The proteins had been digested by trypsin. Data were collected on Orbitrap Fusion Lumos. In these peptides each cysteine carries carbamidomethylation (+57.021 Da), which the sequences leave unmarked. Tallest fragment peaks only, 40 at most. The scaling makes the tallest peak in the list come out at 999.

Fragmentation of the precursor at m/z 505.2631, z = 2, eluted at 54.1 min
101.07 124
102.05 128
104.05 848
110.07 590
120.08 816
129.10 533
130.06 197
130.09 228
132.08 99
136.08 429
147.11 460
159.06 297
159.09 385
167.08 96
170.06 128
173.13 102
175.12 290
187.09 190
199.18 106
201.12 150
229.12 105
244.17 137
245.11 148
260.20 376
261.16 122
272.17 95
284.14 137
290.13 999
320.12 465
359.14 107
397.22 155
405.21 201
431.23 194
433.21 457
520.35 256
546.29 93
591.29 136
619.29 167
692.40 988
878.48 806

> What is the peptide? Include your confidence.
MWGDFIIK
Estimated confidence: very high, 98%
Also possible: none close

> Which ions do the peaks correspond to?
y1 = 147.11, y2 = 260.20, y4 = 520.35, y6 = 692.40, y7 = 878.48, y1-H2O = 129.10, y1-NH3 = 130.09, y7-NH3 2+ = 431.23, a2 = 290.13, int(FI) = 261.16, int(GDF) = 320.12, int(WGD) = 359.14, int(GDFI) = 433.21, immonium M = 104.05, immonium F = 120.08, immonium W = 159.09

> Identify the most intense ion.
m/z 290.13 represents a2, namely the first 2 residues (MW), charge 1+, minus CO.